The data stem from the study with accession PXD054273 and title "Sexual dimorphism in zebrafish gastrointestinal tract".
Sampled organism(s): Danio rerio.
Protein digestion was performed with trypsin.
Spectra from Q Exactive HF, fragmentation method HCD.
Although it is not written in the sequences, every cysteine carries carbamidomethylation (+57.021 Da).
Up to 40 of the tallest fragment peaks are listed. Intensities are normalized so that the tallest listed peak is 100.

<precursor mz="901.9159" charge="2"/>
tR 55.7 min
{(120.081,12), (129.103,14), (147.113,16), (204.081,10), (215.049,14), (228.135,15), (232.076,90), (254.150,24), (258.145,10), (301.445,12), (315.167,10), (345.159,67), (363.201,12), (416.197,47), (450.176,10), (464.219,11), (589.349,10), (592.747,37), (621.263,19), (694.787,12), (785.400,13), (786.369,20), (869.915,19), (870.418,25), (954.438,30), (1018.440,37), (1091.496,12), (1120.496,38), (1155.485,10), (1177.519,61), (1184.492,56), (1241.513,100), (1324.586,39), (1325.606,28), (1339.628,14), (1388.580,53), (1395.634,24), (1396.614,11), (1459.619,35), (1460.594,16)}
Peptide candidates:
1. LNSYGIHPFYM[Oxidation]GMEK, 0.98
Formula: C82H119N19O23S2 | Calculated mass: 1801.8168 Da | Precursor error: +0.3 ppm | From protein: Sucrase-isomaltase, intestinal (si, A0AC58HWA7) | Protein positions: 1122-1136 | Observed mass: 1801.817 Da
Peaks accounted for:
1018.440: y8
954.438: y8-64
1325.606: y11
870.418: p-64^2 M+1
869.915: p-64^2
147.113: y1
228.135: b2
129.103: y1-18
1339.628: b11
785.400: b7
120.081: F immonium
1091.496: y9-64
464.219: y4
1155.485: y9
258.145: y2-18
315.167: b3
Likely co-fragmented peptide: ACIAFGPGEDM[Oxidation]FESTR (2+), giving b2 232.076, b3 345.159, y3 363.201, b4 416.197, y10 1184.492, y11 1241.513, y12 1388.580, y13 1459.619